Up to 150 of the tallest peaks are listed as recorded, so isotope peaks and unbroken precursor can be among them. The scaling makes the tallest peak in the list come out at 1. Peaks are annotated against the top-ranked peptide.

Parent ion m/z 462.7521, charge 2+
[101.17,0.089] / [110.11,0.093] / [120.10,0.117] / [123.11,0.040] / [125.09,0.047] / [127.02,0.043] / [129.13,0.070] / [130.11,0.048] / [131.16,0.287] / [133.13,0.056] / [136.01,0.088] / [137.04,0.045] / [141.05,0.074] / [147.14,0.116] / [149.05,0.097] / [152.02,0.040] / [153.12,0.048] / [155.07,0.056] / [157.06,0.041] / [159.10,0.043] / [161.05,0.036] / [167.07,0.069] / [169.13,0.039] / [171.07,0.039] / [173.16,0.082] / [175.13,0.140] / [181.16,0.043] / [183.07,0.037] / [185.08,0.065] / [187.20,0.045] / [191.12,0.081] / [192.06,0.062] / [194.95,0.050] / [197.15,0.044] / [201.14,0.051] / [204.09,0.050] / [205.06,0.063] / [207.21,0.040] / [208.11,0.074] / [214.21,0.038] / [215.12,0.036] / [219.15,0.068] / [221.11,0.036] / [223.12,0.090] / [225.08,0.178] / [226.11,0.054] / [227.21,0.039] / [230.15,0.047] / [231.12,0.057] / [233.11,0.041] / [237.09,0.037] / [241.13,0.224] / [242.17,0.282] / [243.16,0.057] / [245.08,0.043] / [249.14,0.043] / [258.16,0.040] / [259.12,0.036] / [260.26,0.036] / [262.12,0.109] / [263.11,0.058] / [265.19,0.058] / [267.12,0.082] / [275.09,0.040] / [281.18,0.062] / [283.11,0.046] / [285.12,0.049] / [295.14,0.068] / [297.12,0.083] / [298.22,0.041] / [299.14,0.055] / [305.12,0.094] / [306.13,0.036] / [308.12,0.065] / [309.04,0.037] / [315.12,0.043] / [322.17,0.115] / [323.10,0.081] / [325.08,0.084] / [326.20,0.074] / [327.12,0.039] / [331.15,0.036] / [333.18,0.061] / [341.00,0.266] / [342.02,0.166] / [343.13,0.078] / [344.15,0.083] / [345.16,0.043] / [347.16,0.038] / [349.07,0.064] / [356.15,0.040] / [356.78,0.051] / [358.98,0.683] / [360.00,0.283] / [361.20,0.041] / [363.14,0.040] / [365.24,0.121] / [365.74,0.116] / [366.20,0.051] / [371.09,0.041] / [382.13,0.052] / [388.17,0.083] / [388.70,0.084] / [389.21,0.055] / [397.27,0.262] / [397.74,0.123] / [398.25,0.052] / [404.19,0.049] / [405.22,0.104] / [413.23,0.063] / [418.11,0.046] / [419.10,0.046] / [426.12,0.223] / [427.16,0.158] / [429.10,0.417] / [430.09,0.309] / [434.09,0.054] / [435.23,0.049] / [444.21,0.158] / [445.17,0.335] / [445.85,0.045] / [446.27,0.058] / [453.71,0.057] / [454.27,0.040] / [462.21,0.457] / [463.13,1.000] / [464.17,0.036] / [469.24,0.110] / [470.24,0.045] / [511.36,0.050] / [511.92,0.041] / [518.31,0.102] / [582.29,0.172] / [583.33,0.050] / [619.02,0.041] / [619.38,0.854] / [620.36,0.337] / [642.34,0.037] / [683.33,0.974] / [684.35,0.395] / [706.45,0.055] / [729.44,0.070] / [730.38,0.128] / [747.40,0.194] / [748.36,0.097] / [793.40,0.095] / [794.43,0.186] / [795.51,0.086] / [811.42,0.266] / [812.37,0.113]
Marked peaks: 175.13 = y1 +R; 322.17 = y2 +F; 469.24 = y3 +M[Oxidation]; 582.29 = y4 +L; 683.33 = y5 +T; 811.42 = y6 +Q; 242.17 = b2 +IQ; 305.12 = y2-NH3; 793.40 = y6-H2O; 794.43 = y6-NH3; 225.08 = b2-NH3; 325.08 = b3-H2O; 120.10 = immonium F; 470.24 = y3 13C; 583.33 = y4 13C; 684.35 = y5 13C; 795.51 = y6-NH3 13C; 812.37 = y6 13C
What it could be: {"IQTLM[Oxidation]FR": "99%"}
PTMs: oxidation on M5; Mass error: -0.2 ppm; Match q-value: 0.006; From protein: NACHT, LRR and PYD domains-containing protein 5 (NLRP5, P59047); Organism: Homo sapiens; Observed mass: 923.490 Da; Residues whose order the peaks leave open: none

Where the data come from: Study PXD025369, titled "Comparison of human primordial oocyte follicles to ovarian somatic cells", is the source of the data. Sample from Homo sapiens. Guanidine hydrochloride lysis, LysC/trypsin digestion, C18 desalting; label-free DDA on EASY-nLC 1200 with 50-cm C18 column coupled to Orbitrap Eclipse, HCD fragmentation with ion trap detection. Experimental condition: clinical group: ovarian surgery patients. Digestion was done with trypsin. For these measurements the instrument was Orbitrap Eclipse and fragmentation was done by HCD. The fragment scans are low resolution (about ±0.5 m/z).